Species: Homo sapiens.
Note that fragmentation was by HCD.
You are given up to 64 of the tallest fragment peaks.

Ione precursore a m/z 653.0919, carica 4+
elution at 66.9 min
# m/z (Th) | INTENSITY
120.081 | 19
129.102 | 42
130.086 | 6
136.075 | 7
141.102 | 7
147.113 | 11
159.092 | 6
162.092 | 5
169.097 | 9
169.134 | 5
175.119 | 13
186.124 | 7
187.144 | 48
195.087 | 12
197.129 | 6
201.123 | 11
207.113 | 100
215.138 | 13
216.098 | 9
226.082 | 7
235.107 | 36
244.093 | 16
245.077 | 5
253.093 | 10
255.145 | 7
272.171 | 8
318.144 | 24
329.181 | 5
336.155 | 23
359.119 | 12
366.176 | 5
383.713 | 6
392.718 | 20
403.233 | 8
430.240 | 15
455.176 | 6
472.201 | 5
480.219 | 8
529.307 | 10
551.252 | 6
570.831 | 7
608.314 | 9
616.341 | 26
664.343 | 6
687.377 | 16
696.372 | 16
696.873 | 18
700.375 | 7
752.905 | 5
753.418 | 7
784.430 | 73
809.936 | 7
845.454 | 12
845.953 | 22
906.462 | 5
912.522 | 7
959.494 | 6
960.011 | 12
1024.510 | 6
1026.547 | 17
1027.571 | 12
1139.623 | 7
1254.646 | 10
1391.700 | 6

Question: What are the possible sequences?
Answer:
* SFTLNEDLANIHDIGGKPASVSAPR, 99%

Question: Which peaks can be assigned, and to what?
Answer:
175.119,y1
272.171,y2
430.240,y4
529.307,y5
616.341,y6
687.377,y7
784.430,y8
392.718,y8^2+
912.522,y9
696.372,y14^2+
809.936,y16^2+
845.454,y17^2+
235.107,b2
336.155,b3
255.145,y2-NH3
383.713,y8-H2O^2+
318.144,b3-H2O
207.113,a2
141.102,int. PA-CO
169.097,int. PA
186.124,int. GK
187.144,int. TL-CO
197.129,int. TL-H2O
215.138,int. TL
216.098,int. NE-CO
226.082,int. NE-H2O
244.093,int. NE
245.077,int. ED
253.093,int. HD
329.181,int. TLN
359.119,int. NED
366.176,int. IHD
472.201,int. LNED
480.219,int. NIHD
120.081,imm(F)
696.873,y14^2+ isotope
845.953,y17^2+ isotope